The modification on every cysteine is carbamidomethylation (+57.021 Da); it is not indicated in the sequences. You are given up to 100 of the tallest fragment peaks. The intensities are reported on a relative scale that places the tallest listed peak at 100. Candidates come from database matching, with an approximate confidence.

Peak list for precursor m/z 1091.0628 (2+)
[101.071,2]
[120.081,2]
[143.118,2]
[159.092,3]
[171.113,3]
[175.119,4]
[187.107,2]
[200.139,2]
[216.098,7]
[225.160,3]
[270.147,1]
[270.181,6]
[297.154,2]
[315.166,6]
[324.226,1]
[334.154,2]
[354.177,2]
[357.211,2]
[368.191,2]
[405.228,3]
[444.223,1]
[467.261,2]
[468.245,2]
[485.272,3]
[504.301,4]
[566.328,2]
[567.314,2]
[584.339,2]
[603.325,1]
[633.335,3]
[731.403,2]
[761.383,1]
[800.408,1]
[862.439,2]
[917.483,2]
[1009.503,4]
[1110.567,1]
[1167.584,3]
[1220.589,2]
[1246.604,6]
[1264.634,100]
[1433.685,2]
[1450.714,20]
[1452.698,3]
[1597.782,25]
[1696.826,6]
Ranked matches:
* GLVSQVFWPGTFTQEVMVR [secure]
Modified residues: none
Formula: C101H153N25O27S
Calculated mass: 2180.1088 Da
Precursor error: +1.0 ppm
Intensity explained: 92%
Bond coverage: 16 of 18
Protein match: Chromodomain Y-like protein (CDYL, Q9Y232)
Protein's organism: Homo sapiens
Measured neutral mass: 2180.111 Da
Fragment annotation:
immonium Q: 101.071
immonium F: 120.081
a2: 143.118
immonium W: 159.092
b2: 171.113
y1: 175.119
int(VS): 187.107
int(SQ): 216.098
b3: 270.181
int(VSQ-H2O): 297.154
int(VSQ): 315.166
int(FW): 334.154
b4: 357.211
y3: 405.228
b5-H2O: 467.261
b5-NH3: 468.245
b5: 485.272
y4: 504.301
b6-H2O: 566.328
b6-NH3: 567.314
b6: 584.339
y5: 633.335
b7: 731.403
y6: 761.383
y7: 862.439
b8: 917.483
y8: 1009.503
y9: 1110.567
y10: 1167.584
y11-H2O: 1246.604
y11: 1264.634
y12-NH3: 1433.685
y12: 1450.714
y13: 1597.782
y14: 1696.826

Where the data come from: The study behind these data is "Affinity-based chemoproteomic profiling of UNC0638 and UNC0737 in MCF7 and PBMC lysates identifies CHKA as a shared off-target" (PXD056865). The sample was taken from Homo sapiens. Affinity-based chemoproteomics was used to find protein targets of the G9a/GLP inhibitor UNC0638 and its inactive control UNC0737. A biotinylated UNC0638 analogue on streptavidin beads enriched binders from MCF7 or PBMC lysates pre-incubated with DMSO, UNC0638 or UNC0737 as competitors. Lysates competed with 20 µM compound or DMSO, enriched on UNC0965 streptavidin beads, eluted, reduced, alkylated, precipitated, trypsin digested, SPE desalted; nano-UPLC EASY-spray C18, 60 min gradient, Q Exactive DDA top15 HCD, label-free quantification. Experimental condition: strain: MCF7; material: whole cell lysate; extract: affinity pull-down on immobilised UNC0965 (biotinylated UNC0638). The peptides come from proteins digested with trypsin. Analysis was carried out on Q Exactive. Fragment peaks have been charge-reduced to 1+ wherever their charge could be determined.